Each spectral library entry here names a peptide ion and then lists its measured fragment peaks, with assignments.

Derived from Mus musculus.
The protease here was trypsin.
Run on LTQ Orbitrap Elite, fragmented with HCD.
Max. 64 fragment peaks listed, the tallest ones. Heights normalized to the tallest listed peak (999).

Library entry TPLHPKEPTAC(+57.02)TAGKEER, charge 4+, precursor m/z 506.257
129.10   678
171.11   275 <a2>
175.12   239 <y1>
178.29   279
199.11   233 <b2>
226.16   253
251.15   333
304.16   241 <y2>
348.21   327 <internal PLH>
351.70   170
355.20   226 <internal PKE>
402.22   166 <b7²⁺>
407.20   511 <y11³⁺>
421.24   213
449.25   236 <b4>
453.91   246
464.46   430
469.29   170
474.26   310
481.00   669 <y17⁴⁺>
481.25   653 <y17⁴⁺ iso1>
498.49   170
501.76   242 <precursor-H2O⁴⁺>
502.01   215 <precursor-NH3⁴⁺>
502.25   183
502.49   189
502.68   200
502.89   354
503.00   290
503.09   216
503.69   296
511.24   253 <y9²⁺>
525.26   429 <y14³⁺>
556.98   199
557.83   246
561.30   194 <y4>
561.77   445 <y10²⁺>
564.95   161
565.28   206
566.77   186
569.06   368
570.95   353 <y15³⁺>
571.28   460 <y15³⁺ iso1>
575.34   354
576.07   566
580.33   999
596.35   208
602.33   305
605.59   200
605.68   158
606.01   196
608.64   288 <y16³⁺>
610.29   883 <y11²⁺>
618.32   451 <y5>
618.67   196
619.00   251
631.29   220
640.99   440 <y17³⁺>
665.81   220 <y12-H2O²⁺>
666.31   233 <y12-H2O²⁺ iso1>
674.81   206 <y12²⁺>
689.36   243 <y6>
787.39   730 <y14²⁺>
790.41   262 <y7>
Assignment confidence: almost certain

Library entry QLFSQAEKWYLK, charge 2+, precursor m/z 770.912
120.08   480 <imm. F>
129.10   510 <y1-H2O>
130.09   145 <y1-NH3>
136.08   250 <imm. Y>
147.11   370 <y1>
159.09   75 <imm. W>
173.13   192
175.12   180
178.28   766
196.14   140
197.13   310
199.18   98
200.14   245
201.12   116
214.15   554 <a2>
215.10   83
215.14   152
224.14   148 <b2-H2O>
228.13   295
239.11   111
240.13   131
242.15   241 <b2>
255.15   89
260.20   274 <y2>
272.17   321
299.17   93
350.15   74 <internal WY>
372.19   83 <b3-NH3>
389.22   137 <b3>
423.26   99 <y3>
492.25   179
576.81   135 <y9²⁺>
607.28   162 <internal EKWY>
609.34   151 <y4>
650.34   176 <y10²⁺>
658.32   76 <b6-NH3>
720.36   157
737.43   101 <y5>
753.40   109
753.89   97
761.91   499 <precursor-H2O²⁺>
762.40   999 <precursor-NH3²⁺>
787.37   76 <b7-NH3>
810.43   102
833.44   129
866.47   85 <y6>
877.42   78
893.40   78
914.47   75 <b8-H2O>
937.51   233 <y7>
938.48   114
975.49   74
984.57   78
1006.48   110
1037.55   91
1040.49   71
1042.48   81
1047.55   71 <y8-H2O>
1052.49   74
1101.54   107 <b9-NH3>
1152.59   371 <y9>
1263.61   74 <b10-H2O>
1299.66   367 <y10>
1303.69   137
Assignment confidence: almost certain